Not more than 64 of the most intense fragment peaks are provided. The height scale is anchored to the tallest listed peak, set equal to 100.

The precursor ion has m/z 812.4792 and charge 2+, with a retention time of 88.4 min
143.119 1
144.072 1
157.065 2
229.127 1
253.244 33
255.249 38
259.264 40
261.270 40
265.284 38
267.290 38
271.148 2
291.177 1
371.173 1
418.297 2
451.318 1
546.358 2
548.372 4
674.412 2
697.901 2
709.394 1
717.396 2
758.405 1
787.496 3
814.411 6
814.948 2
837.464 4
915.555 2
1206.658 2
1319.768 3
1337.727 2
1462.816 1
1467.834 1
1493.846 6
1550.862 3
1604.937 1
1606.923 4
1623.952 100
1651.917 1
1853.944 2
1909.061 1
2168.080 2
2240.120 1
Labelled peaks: y1 at 451.32 | y4 at 837.46 | y7 at 1206.66 | b1 at 418.30 | b2 at 546.36 | b3 at 674.41 | b4 at 787.50 | b5 at 915.56 | parent at 1623.95
Shortlist: {"(tmtpro)-LQQLQEEK(tmtpro)": 0.90}
Theoretical neutral mass: 1622.9489 Da | Intensity explained: 29% | Cleavages seen: 6 of 7 | Order not shown by the fragments: none

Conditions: Species sampled: Cricetulus griseus. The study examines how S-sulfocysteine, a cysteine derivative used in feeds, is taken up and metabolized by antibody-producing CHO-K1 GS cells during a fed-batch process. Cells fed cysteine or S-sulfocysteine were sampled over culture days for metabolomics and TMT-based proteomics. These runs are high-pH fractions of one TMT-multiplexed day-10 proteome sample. Experimental condition: run type: fraction series; strain: CHO-K1 GS; material: cells; extract: tryptic peptides, high pH reversed-phase fraction; fraction: fraction 2. Protein digestion was performed with trypsin. Spectrometer: timsTOF Pro.